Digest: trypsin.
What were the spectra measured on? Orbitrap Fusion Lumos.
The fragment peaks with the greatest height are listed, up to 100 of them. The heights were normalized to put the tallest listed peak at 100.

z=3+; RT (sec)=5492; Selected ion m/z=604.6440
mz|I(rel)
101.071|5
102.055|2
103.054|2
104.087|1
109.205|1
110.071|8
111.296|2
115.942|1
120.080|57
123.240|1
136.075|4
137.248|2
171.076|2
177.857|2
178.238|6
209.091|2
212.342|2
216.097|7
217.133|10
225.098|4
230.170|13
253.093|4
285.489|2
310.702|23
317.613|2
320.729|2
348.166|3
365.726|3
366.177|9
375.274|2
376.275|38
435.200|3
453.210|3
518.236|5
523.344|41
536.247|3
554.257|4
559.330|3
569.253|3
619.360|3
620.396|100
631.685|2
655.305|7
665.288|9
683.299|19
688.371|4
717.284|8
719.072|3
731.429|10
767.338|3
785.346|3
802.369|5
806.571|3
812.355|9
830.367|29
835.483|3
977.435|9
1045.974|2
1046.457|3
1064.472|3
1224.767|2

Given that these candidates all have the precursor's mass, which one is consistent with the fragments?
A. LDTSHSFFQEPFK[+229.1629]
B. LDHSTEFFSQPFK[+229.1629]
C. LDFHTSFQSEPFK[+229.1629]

Option: B; peptide: LDHSTEFFSQPFK[+229.1629]. The counts of b and y ions that match are 5 for A, 12 for B and 4 for C.

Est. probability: 0.99
Marked peaks: 376.28 = y1; 523.34 = y2; 620.40 = y3; 310.70 = y3^2; 835.48 = y5; 366.18 = b3; 453.21 = b4; 554.26 = b5; 683.30 = b6; 830.37 = b7; 977.44 = b8; 1064.47 = b9; 731.43 = y4-NH3; 348.17 = b3-H2O; 435.20 = b4-H2O; 536.25 = b5-H2O; 665.29 = b6-H2O; 812.36 = b7-H2O; 1046.46 = b9-H2O; 655.31 = a6; 802.37 = a7; 216.10 = internal-SQ; 225.10 = internal-HS; 253.09 = internal-DH; 101.07 = Q immonium; 102.06 = E immonium; 110.07 = H immonium; 120.08 = F immonium; 230.17 = whole tag